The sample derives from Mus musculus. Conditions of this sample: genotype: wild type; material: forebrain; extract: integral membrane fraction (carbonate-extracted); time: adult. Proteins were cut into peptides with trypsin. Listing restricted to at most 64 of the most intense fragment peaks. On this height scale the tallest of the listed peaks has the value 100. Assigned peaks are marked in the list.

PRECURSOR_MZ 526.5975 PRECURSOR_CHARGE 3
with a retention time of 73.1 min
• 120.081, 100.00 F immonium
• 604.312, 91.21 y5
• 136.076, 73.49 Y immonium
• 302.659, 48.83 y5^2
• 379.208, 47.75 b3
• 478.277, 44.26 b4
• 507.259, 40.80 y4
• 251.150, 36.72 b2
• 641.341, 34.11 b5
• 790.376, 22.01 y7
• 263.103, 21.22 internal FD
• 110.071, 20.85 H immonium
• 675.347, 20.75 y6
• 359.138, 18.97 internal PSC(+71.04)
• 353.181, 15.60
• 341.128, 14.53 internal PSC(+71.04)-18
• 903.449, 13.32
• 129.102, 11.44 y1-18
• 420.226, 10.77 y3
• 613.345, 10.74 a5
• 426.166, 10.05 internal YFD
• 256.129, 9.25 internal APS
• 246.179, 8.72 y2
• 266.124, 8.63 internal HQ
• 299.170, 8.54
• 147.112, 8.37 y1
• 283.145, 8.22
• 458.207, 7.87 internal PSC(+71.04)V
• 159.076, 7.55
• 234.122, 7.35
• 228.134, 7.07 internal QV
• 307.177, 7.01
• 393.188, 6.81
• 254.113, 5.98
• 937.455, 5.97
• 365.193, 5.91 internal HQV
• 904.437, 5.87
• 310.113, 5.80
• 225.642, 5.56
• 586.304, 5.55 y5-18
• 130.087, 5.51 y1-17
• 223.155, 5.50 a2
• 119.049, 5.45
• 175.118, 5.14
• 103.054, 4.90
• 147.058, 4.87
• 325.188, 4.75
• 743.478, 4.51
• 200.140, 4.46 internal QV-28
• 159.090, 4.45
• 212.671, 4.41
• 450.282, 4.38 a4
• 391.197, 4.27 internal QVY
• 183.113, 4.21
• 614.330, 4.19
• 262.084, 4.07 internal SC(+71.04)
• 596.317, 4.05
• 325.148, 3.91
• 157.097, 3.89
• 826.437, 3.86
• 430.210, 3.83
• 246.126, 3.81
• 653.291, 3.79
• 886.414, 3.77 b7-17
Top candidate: LHQVYFDAPSC(+71.04)VK (prob. 90%)
Molecular formula: C72H108N18O20S
Calculated mass: 1576.7708 Da
Error: -0.1 ppm
Explained intensity: 81%
Backbone bonds with an ion: 11 of 12
Source protein: Synaptophysin (Syp, Q62277)
Location: 77-89
Protein's organism: Mus musculus
Precursor neutral mass: 1576.771 Da
Stretches of unproven order: L1-H2